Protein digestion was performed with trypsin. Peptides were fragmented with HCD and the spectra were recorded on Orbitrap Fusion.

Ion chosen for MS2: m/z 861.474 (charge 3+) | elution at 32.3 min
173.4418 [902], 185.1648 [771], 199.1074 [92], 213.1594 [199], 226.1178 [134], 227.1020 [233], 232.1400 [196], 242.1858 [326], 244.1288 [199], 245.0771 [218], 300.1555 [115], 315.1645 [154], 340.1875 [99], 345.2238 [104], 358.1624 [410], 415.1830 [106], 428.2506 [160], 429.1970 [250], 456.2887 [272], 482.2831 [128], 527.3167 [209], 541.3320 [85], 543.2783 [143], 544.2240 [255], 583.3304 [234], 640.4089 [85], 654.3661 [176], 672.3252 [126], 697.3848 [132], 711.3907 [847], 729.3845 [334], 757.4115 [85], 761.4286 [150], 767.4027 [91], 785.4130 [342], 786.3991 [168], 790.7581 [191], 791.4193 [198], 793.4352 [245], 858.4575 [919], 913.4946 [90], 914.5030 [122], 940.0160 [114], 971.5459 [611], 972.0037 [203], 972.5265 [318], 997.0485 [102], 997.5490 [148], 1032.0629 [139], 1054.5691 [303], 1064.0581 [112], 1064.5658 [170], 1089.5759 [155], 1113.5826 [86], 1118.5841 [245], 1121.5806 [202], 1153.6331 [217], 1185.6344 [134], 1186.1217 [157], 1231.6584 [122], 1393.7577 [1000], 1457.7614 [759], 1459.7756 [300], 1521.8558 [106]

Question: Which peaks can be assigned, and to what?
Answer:
mz,ion
185.1648,a2
199.1074,int PE-CO
213.1594,b2
227.1020,int PE
232.1400,y2
242.1858,int IK
244.1288,int KD
245.0771,int DE
300.1555,int DAI
315.1645,int KDA
340.1875,int PEI
345.2238,y3
358.1624,int IDE
415.1830,int DAID
428.2506,int IKDA
429.1970,int AIDE
456.2887,b4
482.2831,y4
527.3167,b5
583.3304,y5
640.4089,b6
654.3661,y6
697.3848,y13-CH4SO 2+
711.3907,y7
729.3845,y13 2+
761.4286,y14-CH4SO 2+
790.7581,y21 3+
793.4352,y14 2+
858.4575,y8
914.5030,y16 2+
971.5459,y9
972.0037,y17 2+
997.5490,b9
1032.0629,y19-CH4SO 2+
1064.0581,y19 2+
1064.5658,y19 2+ 13C
1089.5759,y20-CH4SO 2+
1118.5841,y10
1121.5806,y20 2+
1153.6331,y21-CH4SO 2+
1185.6344,y21 2+
1231.6584,y11
1393.7577,y13-CH4SO
1457.7614,y13
1521.8558,y14-CH4SO

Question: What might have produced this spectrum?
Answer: VIKDAIDEIKPEIM(+15.99)LFGATHIGR [99%]